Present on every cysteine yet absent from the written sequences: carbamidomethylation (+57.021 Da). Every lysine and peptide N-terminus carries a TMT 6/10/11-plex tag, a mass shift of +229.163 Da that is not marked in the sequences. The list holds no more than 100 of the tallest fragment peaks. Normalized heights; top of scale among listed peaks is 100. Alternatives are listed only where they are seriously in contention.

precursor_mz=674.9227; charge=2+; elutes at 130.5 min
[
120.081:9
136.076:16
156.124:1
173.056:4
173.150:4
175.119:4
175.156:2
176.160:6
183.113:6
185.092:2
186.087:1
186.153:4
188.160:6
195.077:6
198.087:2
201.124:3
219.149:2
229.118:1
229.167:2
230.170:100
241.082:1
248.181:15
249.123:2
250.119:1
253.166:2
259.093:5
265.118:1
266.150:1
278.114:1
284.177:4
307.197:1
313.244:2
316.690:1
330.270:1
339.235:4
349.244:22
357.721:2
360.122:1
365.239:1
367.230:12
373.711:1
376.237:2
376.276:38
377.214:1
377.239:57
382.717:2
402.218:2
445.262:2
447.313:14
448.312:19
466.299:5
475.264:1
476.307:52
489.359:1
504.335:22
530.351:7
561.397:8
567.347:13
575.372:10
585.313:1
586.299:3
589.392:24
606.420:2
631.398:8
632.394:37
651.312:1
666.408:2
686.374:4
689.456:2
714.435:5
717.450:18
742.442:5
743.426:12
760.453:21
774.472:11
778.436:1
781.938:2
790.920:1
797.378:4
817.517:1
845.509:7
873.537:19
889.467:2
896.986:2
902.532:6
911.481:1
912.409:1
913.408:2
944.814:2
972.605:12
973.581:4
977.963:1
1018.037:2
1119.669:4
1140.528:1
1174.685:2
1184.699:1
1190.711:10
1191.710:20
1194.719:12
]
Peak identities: y1 +K at 376.276, y2 +A at 447.313, y3 +G at 504.335, y4 +A at 575.372, y5 +G at 632.394, y6 +Q at 760.453, y7 +I at 873.537, y8 +V at 972.605, b1 +F at 377.239, b2 +V at 476.307, b3 +I at 589.392, b4 +Q at 717.450, b5 +G at 774.472, b6 +A at 845.509, b7 +G at 902.532, y6-NH3 at 743.426, a1 at 349.244, a2 at 448.312, a3 at 561.397, a4 at 689.456, a6 at 817.517, prec-NH3++ at 666.408, internal QG at 186.087, imm. F at 120.081, cleaved tag at 230.170
Likeliest peptide: FVIQGAGAK (confidence 0.99)
Molecular formula: C57[13C]8H107N13[15N]2O15
Mass error: +2.1 ppm
Explained intensity: 66%
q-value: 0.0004
Protein: Stalled ribosome sensor GCN1 (GCN1, Q92616)
Neutral mass: 1347.831 Da
Order not fixed by the main ion series: none

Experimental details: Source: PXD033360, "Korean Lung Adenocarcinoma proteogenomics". The origin of the sample is Homo sapiens. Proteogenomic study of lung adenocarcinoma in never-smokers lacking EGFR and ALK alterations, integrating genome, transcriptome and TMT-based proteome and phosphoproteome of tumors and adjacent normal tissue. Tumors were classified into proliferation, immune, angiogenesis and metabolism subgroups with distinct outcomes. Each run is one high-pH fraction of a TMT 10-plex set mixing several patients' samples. Experimental condition: material: lung tissue; clinical group: never-smoker lung adenocarcinoma without EGFR or ALK alteration; extract: tryptic peptides, high-pH reversed-phase fraction, global proteome; fraction: 2. Proteins were cut into peptides with trypsin. How were the spectra acquired? On Q Exactive, using HCD.